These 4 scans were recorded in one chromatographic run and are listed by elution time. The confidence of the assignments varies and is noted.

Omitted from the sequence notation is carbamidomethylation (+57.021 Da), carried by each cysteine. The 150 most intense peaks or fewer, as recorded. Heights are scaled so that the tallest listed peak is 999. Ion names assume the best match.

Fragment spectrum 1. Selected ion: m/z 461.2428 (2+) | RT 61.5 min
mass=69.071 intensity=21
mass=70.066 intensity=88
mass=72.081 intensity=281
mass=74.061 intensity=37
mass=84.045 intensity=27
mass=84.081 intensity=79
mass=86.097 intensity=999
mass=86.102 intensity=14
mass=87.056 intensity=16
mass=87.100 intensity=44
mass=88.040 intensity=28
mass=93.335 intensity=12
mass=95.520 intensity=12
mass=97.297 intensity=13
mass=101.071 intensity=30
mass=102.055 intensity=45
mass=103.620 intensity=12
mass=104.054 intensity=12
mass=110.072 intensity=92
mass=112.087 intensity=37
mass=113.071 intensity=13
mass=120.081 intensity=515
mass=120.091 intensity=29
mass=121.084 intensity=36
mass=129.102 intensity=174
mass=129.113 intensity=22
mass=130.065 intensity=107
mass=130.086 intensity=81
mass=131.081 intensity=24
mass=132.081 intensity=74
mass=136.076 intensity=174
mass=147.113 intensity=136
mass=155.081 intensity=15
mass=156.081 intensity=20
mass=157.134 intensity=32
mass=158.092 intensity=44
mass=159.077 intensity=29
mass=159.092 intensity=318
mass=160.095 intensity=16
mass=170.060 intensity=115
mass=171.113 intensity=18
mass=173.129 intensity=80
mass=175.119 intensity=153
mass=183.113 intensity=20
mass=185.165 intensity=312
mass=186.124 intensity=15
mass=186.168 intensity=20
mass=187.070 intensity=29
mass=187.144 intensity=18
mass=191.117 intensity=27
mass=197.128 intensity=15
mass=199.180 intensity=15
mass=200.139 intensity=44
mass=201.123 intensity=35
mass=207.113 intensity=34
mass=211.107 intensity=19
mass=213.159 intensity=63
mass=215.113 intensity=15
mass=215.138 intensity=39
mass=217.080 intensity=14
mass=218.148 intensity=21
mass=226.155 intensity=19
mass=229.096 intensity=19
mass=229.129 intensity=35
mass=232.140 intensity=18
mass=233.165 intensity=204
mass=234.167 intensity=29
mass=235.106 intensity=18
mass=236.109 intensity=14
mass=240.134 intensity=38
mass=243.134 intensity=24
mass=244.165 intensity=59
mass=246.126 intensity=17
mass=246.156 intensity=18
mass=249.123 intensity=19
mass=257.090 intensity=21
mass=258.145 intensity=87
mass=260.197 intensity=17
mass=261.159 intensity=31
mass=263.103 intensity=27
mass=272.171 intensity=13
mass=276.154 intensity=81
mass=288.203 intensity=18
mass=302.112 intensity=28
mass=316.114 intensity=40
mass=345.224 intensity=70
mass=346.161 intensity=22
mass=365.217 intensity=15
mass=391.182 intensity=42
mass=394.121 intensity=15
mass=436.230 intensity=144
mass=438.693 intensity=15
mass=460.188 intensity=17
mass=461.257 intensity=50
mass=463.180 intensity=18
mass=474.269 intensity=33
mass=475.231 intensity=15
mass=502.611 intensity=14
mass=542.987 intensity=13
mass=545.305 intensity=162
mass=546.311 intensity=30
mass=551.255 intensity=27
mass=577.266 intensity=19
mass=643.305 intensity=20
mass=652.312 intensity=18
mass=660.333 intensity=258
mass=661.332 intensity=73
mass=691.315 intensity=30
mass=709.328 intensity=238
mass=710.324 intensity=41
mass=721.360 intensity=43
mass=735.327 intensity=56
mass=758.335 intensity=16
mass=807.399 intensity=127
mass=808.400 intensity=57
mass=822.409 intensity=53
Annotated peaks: 72.08 -> imm(V); 84.05 -> imm(E-H2O); 86.10 -> imm(L/I); 87.10 -> imm(L/I) iso1; 88.04 -> imm(D); 102.06 -> imm(E); 112.09 -> imm(R-NH3); 120.08 -> imm(F); 121.08 -> imm(F) iso1; 129.11 -> imm(R); 158.09 -> y1-NH3; 159.08 -> internal DA-CO; 171.11 -> internal VA; 175.12 -> y1; 187.07 -> internal DA; 229.13 -> y2-NH3; 233.17 -> a2; 234.17 -> a2 iso1; 235.11 -> internal FD-CO; 246.16 -> y2; 261.16 -> b2; 263.10 -> internal FD; 316.11 -> internal DAE; 345.22 -> y3; 463.18 -> internal FDAE; 474.27 -> y4; 545.31 -> y5; 546.31 -> y5 iso1; 643.31 -> y6-NH3; 660.33 -> y6; 661.33 -> y6 iso1; 807.40 -> y7; 808.40 -> y7 iso1
Potential peptides:
* IFDAEVAR via the M+1 peak (strong)
Explained intensity: 47%; Cleavages seen: 7 of 7; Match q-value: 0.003; Protein match: DNA topoisomerase (top-3b, H1UBJ9); Order not shown by the fragments: none

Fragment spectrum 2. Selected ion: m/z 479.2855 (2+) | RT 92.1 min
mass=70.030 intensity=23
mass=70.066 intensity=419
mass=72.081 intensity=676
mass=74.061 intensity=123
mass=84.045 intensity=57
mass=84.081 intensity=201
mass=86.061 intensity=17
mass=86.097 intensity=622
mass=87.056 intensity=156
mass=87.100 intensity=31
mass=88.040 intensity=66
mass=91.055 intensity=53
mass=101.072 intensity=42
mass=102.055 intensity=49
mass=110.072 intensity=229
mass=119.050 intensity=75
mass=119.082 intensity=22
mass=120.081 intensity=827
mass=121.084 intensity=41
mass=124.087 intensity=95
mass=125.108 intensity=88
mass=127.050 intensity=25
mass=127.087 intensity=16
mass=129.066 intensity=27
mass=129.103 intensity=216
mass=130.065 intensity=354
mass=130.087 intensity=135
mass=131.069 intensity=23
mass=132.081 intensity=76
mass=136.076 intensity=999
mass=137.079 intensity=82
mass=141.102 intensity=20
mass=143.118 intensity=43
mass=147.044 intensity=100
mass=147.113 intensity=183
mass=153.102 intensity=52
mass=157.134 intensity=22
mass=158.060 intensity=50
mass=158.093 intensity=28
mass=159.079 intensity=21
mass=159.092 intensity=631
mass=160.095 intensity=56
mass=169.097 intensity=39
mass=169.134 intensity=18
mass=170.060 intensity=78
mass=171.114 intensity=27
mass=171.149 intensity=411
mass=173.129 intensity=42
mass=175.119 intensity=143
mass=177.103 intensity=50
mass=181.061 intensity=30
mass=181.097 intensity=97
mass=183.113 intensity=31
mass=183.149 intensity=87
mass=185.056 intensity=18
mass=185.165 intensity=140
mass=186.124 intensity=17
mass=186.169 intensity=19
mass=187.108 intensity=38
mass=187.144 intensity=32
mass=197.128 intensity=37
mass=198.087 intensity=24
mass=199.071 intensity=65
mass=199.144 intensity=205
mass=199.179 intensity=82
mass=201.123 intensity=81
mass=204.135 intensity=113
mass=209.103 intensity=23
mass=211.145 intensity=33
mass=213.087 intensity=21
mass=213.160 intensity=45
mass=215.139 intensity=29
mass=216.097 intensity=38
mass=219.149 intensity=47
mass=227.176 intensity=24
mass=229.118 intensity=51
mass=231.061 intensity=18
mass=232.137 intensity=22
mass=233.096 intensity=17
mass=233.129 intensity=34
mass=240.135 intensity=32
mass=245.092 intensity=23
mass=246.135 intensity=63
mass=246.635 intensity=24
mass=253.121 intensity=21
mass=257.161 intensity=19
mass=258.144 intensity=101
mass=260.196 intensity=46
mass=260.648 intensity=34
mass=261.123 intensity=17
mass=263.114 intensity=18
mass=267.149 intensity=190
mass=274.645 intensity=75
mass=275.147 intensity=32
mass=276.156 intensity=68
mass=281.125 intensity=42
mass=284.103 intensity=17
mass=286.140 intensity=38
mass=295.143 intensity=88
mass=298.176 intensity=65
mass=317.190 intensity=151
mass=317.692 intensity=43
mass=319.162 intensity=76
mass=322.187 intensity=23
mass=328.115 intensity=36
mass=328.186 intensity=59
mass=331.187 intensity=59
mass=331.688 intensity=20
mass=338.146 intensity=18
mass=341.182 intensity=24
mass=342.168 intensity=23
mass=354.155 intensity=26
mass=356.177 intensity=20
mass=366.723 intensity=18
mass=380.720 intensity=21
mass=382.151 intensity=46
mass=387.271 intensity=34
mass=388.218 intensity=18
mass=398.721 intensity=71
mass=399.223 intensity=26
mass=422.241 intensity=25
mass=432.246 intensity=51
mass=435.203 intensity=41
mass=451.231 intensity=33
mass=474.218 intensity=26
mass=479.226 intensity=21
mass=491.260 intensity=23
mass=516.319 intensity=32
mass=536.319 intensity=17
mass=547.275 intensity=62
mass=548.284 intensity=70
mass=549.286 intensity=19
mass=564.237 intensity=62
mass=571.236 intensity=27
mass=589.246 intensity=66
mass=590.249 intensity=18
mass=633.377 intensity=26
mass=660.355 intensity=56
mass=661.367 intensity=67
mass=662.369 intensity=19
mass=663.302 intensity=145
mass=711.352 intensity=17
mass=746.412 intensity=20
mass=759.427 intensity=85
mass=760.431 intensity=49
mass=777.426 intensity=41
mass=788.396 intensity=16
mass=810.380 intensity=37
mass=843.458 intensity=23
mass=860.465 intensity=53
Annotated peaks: 72.08 -> imm(V); 84.08 -> imm(K-NH3); 86.10 -> imm(L/I); 87.10 -> imm(L/I) iso1; 88.04 -> imm(D); 129.10 -> y1-H2O; 130.09 -> y1-NH3; 147.11 -> y1; 171.15 -> a2; 186.12 -> y2-H2O; 187.11 -> y2-NH3; 199.14 -> b2; 204.14 -> y2; 286.14 -> internal LN(+0.98)G; 319.16 -> y3; 328.19 -> internal VLD; 432.25 -> y4; 547.28 -> y5; 660.36 -> y6; 759.43 -> y7; 760.43 -> y7 iso1
Potential peptides:
* VVVLDLN(+0.98)GK (strong)
Explained intensity: 27%; Cleavages seen: 7 of 8; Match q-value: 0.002; Protein match: Probable peptidyl-glycine alpha-amidating monooxygenase pamn-1 (pamn-1, P83388); Order not shown by the fragments: none

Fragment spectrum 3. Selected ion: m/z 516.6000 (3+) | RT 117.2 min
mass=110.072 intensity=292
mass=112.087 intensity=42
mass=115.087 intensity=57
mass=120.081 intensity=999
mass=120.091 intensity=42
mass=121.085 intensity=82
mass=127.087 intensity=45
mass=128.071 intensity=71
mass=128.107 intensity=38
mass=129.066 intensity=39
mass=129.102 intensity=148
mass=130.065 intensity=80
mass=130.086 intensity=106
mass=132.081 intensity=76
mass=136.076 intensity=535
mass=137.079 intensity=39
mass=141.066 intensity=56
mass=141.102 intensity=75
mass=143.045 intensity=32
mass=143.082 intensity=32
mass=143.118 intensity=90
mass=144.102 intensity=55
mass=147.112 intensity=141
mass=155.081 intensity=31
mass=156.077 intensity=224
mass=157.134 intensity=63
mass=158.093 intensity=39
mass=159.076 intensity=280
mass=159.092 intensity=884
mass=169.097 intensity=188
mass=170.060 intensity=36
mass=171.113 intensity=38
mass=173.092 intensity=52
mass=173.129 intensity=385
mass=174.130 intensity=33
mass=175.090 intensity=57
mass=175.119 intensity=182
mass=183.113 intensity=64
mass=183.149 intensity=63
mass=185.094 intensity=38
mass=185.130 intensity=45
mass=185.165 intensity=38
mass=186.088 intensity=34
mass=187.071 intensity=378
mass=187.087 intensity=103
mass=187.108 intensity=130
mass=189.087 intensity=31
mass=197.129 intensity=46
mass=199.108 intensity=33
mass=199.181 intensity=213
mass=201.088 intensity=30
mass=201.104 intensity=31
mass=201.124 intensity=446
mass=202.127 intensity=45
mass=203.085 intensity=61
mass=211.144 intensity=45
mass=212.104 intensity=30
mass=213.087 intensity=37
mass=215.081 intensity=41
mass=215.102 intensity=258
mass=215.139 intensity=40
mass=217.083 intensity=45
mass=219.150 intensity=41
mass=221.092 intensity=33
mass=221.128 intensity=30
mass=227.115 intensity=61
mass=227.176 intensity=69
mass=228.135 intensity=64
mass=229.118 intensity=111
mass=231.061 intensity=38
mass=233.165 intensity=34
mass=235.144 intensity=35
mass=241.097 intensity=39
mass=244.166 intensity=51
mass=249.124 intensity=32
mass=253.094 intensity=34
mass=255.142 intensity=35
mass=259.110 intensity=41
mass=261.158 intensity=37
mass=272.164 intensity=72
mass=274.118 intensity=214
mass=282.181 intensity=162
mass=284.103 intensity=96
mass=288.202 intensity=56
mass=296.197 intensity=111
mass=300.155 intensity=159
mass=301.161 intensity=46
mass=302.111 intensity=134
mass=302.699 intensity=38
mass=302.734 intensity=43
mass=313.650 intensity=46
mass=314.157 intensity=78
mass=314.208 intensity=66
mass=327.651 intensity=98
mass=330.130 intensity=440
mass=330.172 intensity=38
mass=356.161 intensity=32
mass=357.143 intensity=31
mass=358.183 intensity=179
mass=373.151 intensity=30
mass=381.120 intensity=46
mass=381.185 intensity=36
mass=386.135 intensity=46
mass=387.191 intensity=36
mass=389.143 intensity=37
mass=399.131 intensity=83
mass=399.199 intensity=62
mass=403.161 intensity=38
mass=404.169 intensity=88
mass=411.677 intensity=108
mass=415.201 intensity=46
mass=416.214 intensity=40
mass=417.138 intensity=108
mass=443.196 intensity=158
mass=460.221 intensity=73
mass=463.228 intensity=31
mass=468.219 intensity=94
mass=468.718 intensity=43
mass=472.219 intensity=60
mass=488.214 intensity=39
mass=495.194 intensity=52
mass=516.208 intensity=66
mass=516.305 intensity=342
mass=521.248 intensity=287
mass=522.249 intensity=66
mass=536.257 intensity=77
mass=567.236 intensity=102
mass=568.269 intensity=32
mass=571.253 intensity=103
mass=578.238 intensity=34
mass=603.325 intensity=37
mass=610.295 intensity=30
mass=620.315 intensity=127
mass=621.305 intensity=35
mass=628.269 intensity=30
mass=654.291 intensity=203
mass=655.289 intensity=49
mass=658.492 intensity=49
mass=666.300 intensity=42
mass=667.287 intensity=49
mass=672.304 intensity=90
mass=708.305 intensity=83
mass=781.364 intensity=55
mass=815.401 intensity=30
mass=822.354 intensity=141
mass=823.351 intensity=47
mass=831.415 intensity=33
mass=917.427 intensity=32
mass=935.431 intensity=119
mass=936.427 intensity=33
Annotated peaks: 110.07 -> imm(H); 156.08 -> y1; 159.08 -> a2; 187.07 -> b2; 227.12 -> y2; 300.16 -> b3; 301.16 -> b3 iso1; 381.19 -> y4-H2O; 399.20 -> y4; 403.16 -> y8-NH3(2+); 411.68 -> y8(2+); 468.22 -> y9(2+); 468.72 -> y9(2+) iso1; 536.26 -> y5; 708.31 -> y7; 822.35 -> y8; 823.35 -> y8 iso1; 917.43 -> y9-H2O; 935.43 -> y9; 936.43 -> y9 iso1
Potential peptides:
* DALLSIINGN(+0.98)HATAH (moderate)
* DALLSIIN(+0.98)GNHATAH (very weak)
These differ only in where the modification sits.
Protein match: Annexin (nex-1, G5EEA8)

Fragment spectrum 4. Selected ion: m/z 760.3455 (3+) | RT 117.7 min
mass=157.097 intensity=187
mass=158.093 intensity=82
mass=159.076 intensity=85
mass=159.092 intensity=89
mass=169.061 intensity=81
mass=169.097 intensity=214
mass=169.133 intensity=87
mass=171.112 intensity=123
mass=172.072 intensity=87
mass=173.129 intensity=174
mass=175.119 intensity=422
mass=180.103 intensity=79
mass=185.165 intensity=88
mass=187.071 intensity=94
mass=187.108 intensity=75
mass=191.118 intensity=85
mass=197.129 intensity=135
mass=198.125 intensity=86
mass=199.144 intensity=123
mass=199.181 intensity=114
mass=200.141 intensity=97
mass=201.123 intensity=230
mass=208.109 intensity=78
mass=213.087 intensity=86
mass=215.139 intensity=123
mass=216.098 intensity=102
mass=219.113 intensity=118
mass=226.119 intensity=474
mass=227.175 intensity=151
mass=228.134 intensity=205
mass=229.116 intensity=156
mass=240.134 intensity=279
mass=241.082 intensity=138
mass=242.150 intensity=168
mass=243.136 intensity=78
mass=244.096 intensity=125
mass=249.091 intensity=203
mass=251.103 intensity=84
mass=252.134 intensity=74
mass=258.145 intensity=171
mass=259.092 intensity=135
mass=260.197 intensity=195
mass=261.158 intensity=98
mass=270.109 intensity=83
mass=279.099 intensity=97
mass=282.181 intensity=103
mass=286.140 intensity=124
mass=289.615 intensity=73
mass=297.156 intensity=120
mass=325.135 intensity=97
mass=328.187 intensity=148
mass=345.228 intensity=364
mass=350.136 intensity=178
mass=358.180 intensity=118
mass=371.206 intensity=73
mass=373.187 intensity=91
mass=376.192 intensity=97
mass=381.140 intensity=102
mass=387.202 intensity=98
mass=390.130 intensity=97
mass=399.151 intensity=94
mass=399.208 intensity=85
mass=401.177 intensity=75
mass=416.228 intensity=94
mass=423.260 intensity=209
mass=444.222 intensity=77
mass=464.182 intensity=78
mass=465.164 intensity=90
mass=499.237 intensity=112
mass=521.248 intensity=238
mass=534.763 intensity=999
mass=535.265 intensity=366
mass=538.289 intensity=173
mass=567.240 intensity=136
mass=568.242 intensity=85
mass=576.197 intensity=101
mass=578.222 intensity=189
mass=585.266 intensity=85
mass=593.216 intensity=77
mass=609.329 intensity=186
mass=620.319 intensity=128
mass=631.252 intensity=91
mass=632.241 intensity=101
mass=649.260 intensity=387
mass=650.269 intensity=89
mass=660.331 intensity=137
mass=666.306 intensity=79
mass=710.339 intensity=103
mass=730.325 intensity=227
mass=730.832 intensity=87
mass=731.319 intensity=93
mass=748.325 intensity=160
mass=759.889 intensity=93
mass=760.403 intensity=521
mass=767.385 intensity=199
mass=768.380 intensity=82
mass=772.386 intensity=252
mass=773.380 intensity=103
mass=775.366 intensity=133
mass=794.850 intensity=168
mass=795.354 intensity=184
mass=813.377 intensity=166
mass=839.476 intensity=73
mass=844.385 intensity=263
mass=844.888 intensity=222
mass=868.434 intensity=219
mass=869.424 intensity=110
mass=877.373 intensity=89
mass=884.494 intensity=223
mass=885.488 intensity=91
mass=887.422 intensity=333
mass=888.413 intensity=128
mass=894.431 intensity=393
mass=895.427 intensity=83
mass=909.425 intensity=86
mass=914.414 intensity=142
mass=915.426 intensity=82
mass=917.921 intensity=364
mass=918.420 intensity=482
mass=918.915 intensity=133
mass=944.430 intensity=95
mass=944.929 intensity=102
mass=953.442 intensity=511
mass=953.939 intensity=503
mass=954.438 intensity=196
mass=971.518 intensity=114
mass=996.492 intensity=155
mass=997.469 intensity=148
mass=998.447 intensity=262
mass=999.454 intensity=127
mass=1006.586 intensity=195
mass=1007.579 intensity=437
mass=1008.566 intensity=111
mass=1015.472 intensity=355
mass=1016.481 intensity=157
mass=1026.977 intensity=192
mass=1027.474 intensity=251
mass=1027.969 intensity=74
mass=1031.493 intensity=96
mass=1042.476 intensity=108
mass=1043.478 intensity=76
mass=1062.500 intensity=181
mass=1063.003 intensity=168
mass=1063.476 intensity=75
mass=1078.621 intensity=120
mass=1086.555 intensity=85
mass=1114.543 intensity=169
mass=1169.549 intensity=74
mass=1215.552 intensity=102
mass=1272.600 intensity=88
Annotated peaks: 240.13 -> internal GTV-H2O; 249.09 -> b2; 258.15 -> internal GTV; 260.20 -> y2; 350.14 -> internal DYA; 401.18 -> internal SQNA; 423.26 -> y3; 464.18 -> b4; 465.16 -> internal DYAD; 499.24 -> y8-H2O(2+); 538.29 -> y4; 578.22 -> b5; 585.27 -> b6-CH4SO; 609.33 -> y5; 631.25 -> b6-H2O; 632.24 -> b6-NH3; 649.26 -> b6; 650.27 -> b6 iso1; 730.33 -> b7-H2O; 748.33 -> b7; 772.39 -> y6; 813.38 -> b8-CH4SO; 877.37 -> b8; 887.42 -> y7; 997.47 -> y8-H2O; 998.45 -> y8-NH3; 999.45 -> y8-NH3 iso1; 1015.47 -> y8; 1016.48 -> y8 iso1; 1114.54 -> y9; 1272.60 -> y11
Potential peptides:
* M(+15.99)TSQNAVEEGTVQDYADYLK via the M+1 peak (very strong)
Explained intensity: 22%; Cleavages seen: 15 of 19; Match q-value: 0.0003; Protein match: Uncharacterized helicase C28H8.3 (C28H8.3, Q09475); Order not shown by the fragments: M1-T2, S3-Q4, G10-T11, L19-K20

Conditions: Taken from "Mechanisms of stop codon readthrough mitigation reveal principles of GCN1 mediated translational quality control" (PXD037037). Species in the dataset: Caenorhabditis elegans and Homo sapiens. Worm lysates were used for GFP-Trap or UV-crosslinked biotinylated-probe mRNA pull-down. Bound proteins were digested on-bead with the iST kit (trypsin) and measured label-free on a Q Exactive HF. For digestion, trypsin was used. Note that the data were acquired on Q Exactive HF with HCD fragmentation.